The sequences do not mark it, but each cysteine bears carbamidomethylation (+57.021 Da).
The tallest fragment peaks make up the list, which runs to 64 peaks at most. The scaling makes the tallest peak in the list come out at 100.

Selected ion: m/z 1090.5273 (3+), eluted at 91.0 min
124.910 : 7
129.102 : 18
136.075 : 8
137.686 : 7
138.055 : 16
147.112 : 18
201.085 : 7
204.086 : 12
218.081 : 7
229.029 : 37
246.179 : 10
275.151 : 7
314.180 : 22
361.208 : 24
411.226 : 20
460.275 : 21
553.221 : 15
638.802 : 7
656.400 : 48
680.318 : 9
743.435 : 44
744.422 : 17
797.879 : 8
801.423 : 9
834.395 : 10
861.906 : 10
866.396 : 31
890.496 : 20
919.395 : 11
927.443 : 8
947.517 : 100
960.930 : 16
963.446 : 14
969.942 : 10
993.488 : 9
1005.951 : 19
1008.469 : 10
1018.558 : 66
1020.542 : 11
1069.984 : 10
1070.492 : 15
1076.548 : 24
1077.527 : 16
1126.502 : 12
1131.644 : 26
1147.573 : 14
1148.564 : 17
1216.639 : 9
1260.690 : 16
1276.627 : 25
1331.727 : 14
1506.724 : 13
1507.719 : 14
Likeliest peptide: KNAPPGGDEPLAETESESEAELAGFSPVVDVK (prob. 99%)
Modified residues: none
Molecular formula: C141H221N35O54
Precursor mass error: -0.7 ppm
Matched intensity: 73%
Taxon: Homo sapiens
Measured neutral mass: 3268.560 Da
Fragment assignments: 129.102 -> y1-H2O, 147.112 -> y1, 201.085 -> internal AE, 246.179 -> y2, 314.180 -> b3, 361.208 -> y3, 411.226 -> internal EPLA, 460.275 -> y4, 553.221 -> internal PPGGDE, 638.802 -> b13^2, 656.400 -> y6, 680.318 -> b14-H2O^2, 743.435 -> y7, 861.906 -> b17^2, 866.396 -> b9, 890.496 -> y8, 947.517 -> y9, 960.930 -> b19-H2O^2, 963.446 -> b10, 969.942 -> b19^2, 1018.558 -> y10, 1069.984 -> b21^2, 1070.492 -> b21^2 M+1, 1076.548 -> b11, 1126.502 -> b22^2, 1131.644 -> y11, 1147.573 -> b12, 1260.690 -> y12, 1276.627 -> b13, 1331.727 -> y13, 1506.724 -> b15, 1507.719 -> b15 M+1

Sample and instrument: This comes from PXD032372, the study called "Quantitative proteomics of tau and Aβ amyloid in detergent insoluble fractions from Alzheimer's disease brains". The sample was obtained from Homo sapiens. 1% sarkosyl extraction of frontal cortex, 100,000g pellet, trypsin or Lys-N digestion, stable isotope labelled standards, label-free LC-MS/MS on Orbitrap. Recorded for this sample: material: frontal cortex; clinical group: Alzheimer's disease. The digest was prepared with Lys-N. How were the spectra acquired? On Orbitrap Eclipse, using HCD.